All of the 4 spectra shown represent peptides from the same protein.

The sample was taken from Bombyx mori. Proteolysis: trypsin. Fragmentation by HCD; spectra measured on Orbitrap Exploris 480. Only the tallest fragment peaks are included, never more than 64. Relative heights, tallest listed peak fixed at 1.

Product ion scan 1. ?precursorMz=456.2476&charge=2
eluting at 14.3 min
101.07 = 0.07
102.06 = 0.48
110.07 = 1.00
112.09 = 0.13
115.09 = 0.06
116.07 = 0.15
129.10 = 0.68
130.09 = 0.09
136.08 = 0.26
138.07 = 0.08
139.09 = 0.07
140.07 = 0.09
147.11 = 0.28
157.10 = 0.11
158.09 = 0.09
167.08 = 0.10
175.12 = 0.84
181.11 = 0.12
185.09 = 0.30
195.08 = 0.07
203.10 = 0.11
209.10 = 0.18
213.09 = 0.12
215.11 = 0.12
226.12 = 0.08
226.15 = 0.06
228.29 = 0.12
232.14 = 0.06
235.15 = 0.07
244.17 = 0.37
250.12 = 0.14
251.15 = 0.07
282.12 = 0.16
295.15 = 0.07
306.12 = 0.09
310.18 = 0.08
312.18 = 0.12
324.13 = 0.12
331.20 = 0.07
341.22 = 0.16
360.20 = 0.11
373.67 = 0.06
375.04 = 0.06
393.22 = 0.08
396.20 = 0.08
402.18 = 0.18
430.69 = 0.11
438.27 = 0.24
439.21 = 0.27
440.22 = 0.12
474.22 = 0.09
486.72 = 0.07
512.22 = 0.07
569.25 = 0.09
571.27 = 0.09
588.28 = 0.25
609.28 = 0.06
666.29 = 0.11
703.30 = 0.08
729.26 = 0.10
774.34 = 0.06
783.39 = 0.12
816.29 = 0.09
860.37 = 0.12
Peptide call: KDETPPPK (secure, 99%)
Peak labels: {"Imm-E": 102.06, "y1-18": 129.10, "y1-17": 130.09, "y1": 147.11, "b2-18": 226.12, "y2-18": 226.15, "y2": 244.17, "y3": 341.22, "y4": 438.27, "b4": 474.22, "b5": 571.27, "y7": 783.39}

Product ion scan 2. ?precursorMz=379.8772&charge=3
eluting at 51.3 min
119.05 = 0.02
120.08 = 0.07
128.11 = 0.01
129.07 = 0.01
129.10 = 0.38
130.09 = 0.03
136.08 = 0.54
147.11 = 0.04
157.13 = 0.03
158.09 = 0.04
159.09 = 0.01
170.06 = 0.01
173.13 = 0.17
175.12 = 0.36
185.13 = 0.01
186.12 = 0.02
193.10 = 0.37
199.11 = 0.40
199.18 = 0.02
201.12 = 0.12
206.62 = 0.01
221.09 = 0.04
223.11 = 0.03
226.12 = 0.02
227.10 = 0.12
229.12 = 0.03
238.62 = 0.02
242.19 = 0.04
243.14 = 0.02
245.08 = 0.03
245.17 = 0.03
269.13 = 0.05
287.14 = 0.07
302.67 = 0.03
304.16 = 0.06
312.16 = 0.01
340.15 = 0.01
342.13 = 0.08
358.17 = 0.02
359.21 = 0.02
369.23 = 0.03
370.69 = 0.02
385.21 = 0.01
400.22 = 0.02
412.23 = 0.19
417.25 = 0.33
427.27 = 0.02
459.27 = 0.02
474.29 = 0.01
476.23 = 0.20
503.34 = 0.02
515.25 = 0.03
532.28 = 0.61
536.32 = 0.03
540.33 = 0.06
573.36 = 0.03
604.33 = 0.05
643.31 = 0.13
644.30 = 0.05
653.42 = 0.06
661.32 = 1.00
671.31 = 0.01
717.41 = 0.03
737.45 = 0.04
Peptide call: GYSLLKPM[+15.9949]GR (secure, 99%)
Peak labels: {"Imm-Y": 136.08, "y1-17": 158.09, "y1": 175.12, "a2": 193.10, "y4-64(2+)": 206.62, "b2": 221.09, "y4(2+)": 238.62, "y5(2+)": 302.67, "y6(2+)": 359.21, "y4-64": 412.23, "y8-64(2+)": 427.27, "y8(2+)": 459.27, "y4": 476.23, "y5-64": 540.33, "y5": 604.33, "y6-64": 653.42, "y6": 717.41}

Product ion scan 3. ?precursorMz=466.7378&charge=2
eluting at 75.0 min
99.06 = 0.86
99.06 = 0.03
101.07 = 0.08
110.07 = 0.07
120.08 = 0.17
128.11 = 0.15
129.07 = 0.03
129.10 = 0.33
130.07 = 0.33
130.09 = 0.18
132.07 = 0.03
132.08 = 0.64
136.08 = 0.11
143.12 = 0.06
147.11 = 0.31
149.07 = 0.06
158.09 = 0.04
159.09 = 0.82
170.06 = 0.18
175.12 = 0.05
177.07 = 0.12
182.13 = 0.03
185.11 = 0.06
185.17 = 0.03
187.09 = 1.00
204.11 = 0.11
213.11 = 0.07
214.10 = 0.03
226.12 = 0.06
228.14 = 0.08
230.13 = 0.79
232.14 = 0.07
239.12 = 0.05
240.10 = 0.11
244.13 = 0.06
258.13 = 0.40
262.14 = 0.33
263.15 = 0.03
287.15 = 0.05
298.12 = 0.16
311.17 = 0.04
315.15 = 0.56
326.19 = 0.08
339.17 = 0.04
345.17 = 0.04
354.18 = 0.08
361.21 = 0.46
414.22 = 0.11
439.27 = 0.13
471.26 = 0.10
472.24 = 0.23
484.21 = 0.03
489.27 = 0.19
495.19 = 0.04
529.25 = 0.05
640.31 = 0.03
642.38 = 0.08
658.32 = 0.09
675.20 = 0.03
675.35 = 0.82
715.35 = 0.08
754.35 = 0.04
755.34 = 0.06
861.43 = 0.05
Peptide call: AWWQVDK (secure, 99%)
Peak labels: {"Imm-Q": 101.07, "y1-18": 129.10, "y1-17": 130.09, "y1": 147.11, "Imm-W": 159.09, "int QV": 228.14, "a2": 230.13, "y2-18": 244.13, "b2": 258.13, "y2": 262.14, "int WQ-28": 287.15, "int WQ": 315.15, "y3": 361.21, "int WQV": 414.22, "y4-18": 471.26, "y4-17": 472.24, "y4": 489.27, "int WQVD": 529.25, "y5-17": 658.32, "y5": 675.35, "y6": 861.43}

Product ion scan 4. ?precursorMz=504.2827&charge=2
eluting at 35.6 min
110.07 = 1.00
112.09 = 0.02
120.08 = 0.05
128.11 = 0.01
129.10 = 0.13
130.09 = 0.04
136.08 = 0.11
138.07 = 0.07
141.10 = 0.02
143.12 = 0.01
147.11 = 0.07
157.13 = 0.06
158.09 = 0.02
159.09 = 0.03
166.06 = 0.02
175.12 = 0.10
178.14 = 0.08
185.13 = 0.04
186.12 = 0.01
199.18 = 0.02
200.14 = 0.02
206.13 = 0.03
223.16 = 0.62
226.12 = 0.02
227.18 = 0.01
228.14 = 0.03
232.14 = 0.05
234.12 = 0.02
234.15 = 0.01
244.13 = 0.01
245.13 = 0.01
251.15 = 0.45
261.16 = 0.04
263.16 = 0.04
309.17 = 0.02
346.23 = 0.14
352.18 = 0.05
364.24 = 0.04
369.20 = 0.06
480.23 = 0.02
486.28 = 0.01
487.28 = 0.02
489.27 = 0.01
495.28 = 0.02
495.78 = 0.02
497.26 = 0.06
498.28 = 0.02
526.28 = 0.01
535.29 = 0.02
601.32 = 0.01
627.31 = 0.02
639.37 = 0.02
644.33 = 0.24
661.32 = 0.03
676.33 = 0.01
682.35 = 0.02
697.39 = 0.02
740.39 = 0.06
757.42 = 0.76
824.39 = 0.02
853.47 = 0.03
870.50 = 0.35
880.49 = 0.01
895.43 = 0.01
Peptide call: HLLFQHGR (secure, 99%)
Peak labels: {"Imm-H": 110.07, "Imm-R-17": 112.09, "Imm-F": 120.08, "y1-17": 158.09, "y1": 175.12, "int LL-28": 199.18, "a2": 223.16, "int LL": 227.18, "y2": 232.14, "b2": 251.15, "b3-18": 346.23, "y3-17": 352.18, "b3": 364.24, "y3": 369.20, "y4-17": 480.23, "precursor-18(2+)": 495.28, "y4": 497.26, "int LFQH": 526.28, "y5-17": 627.31, "b5": 639.37, "y5": 644.33, "y6-17": 740.39, "y6": 757.42, "y7-17": 853.47, "y7": 870.50}

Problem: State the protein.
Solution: Enoyl reductase (ER) domain-containing protein (100101183, A0A8R2C9J6).

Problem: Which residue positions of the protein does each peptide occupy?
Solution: KDETPPPK (39-46), GYSLLKPMGR (271-280), AWWQVDK (303-309), HLLFQHGR (329-336).

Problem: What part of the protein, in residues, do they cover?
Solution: 7% coverage, from 33 of 460 residues.